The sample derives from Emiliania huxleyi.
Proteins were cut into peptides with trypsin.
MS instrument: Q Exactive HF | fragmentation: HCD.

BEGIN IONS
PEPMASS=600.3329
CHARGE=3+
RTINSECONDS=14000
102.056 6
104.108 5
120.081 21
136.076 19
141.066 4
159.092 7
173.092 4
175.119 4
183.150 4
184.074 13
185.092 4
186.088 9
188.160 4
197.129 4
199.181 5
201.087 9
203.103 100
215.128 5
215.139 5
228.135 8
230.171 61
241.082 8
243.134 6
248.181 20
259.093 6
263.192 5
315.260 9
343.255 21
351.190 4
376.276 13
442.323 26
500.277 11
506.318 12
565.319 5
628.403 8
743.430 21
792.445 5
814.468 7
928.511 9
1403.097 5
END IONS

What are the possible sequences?
[+229.1629]-IVWDANAEELILPS (99%)

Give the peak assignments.
203.103: y2
230.171: whole tag
442.323: b2
343.255: b1
743.430: b4
186.088: int. AN
201.087: int. AE
928.511: b6
315.260: a1
241.082: int. EE-H2O
628.403: b3
814.468: b5
159.092: immonium W
259.093: int. EE
243.134: int. EL
102.056: immonium E
215.139: int. EL-CO
185.092: y2-H2O
173.092: int. AE-CO

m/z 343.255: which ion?
Ion: b1. m/z: 343.255. Corresponds to the first residue (I), charge 1+.

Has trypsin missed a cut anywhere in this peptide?
Zero.

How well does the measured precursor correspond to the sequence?
Theoretical m/z 600.3311; mass error +3.0 ppm.

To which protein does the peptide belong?
ATP synthase epsilon chain, chloroplastic (atpE, Q4G3C9), residues 13 to 26.